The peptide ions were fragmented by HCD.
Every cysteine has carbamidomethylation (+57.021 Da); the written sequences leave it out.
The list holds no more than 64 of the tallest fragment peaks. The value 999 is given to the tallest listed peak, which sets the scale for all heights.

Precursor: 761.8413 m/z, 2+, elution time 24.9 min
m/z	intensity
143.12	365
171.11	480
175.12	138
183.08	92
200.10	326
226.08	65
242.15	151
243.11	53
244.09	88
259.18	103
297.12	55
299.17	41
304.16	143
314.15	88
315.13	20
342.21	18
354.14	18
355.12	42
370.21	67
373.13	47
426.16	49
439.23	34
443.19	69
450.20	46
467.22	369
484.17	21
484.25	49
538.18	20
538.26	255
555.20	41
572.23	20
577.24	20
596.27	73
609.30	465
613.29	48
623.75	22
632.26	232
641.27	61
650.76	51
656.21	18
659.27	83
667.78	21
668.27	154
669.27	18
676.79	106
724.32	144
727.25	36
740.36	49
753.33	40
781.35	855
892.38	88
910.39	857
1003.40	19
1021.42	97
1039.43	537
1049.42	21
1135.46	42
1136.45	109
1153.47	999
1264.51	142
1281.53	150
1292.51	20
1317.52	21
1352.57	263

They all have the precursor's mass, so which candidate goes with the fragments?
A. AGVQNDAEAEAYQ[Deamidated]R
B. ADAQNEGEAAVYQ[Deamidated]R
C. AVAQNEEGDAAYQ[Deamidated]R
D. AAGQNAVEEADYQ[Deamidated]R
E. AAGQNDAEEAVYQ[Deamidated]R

C, that is, AVAQNEEGDAAYQ[Deamidated]R.

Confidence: 99%
Labelled peaks:
1153.47  y10
910.39  y8
781.35  y7
1039.43  y9
171.11  b2
609.30  y5
467.22  y3
143.12  a2
200.10  AQ internal
1352.57  y12
538.26  y4
632.26  y11-H2O++
668.27  y12-NH3++
242.15  b3
1281.53  y11
724.32  y6
304.16  y2
1264.51  y11-NH3
175.12  y1
1136.45  y10-NH3
676.79  y12++
1021.42  y9-H2O
892.38  y8-H2O
244.09  NE internal
314.15  AQN internal
596.27  b6-NH3
443.19  AQNE internal
370.21  b4
226.08  NE-H2O internal
641.27  y11++
243.11  QN internal
484.25  b5
613.29  b6
373.13  NEE internal
450.20  y3-NH3
355.12  NEE-H2O internal
1135.46  y10-H2O
299.17  VAQ internal
753.33  parent-NH3++
667.78  y12-H2O++
577.24  y10++
315.13  GDAA internal
342.21  a4